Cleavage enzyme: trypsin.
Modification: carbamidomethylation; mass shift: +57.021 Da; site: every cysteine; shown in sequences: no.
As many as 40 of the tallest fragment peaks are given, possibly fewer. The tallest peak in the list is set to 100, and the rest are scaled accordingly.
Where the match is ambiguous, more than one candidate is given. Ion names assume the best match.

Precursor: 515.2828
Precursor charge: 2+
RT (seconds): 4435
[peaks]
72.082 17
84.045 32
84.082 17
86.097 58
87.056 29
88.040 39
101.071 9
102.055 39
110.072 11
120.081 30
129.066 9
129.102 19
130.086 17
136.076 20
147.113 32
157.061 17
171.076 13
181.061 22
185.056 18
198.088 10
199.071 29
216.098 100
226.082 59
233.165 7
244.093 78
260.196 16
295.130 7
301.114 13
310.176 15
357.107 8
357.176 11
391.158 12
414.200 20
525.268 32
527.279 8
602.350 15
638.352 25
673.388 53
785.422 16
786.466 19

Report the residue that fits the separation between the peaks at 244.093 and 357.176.
Between the peaks lies a gap of 113.083, matching leucine or isoleucine (L/I), for which the residue mass is 113.084.

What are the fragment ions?
84.045 -> Imm-E-H2O, 84.082 -> Imm-K-NH3, 86.097 -> Imm-L/I, 87.056 -> a1, 88.040 -> Imm-D, 102.055 -> Imm-E, 129.102 -> y1-H2O, 130.086 -> y1-NH3, 147.113 -> y1, 216.098 -> a2, 226.082 -> b2-H2O, 244.093 -> b2, 260.196 -> y2, 301.114 -> int(AND), 357.176 -> b3, 414.200 -> int(IAND), 602.350 -> y5, 673.388 -> y6, 786.466 -> y7

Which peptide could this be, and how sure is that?
#1 NEIANDIIK: 99%
Another precursor seems to contribute: NEFLSQYK, charge 2, m/z 514.76; its peaks: 310.176 -> y2, 391.158 -> b3, 525.268 -> y4, 638.352 -> y5, 785.422 -> y6